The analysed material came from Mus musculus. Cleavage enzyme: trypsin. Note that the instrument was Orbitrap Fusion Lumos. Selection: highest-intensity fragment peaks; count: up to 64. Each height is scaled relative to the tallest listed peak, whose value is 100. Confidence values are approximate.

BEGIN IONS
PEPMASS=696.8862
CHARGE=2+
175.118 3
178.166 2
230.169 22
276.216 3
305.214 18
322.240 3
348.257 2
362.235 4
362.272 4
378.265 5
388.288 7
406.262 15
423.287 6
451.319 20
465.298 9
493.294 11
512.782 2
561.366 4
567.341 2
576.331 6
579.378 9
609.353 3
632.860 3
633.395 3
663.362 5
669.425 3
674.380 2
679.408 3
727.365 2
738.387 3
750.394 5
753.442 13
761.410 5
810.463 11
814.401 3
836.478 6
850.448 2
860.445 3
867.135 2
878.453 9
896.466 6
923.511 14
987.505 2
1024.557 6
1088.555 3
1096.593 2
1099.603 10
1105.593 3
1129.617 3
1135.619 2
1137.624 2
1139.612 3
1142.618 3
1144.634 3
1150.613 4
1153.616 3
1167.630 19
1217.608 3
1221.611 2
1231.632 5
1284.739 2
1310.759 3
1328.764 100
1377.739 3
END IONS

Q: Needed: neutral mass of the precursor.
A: Result 1391.758 Da; calc: (m/z − 1.00728) × 2.

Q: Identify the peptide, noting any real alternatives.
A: [TMTpro]-TSM[Oxidation]SSQK[TMTpro]
Confidence: confident, 99%

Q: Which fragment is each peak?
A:
451.319: y1 +K[TMTpro]
579.378: y2 +Q
753.442: y4 +SS
987.505: y6 +SM[Oxidation]
406.262: b1 +[TMTpro]-T
493.294: b2 +S
727.365: b4 +M[Oxidation]S
814.401: b5 +S
561.366: y2-H2O
836.478: y5-CH4SO
923.511: y6-CH4SO
576.331: b3-CH4SO
663.362: b4-CH4SO
750.394: b5-CH4SO
878.453: b6-CH4SO
378.265: a1
465.298: a2
305.214: whole tag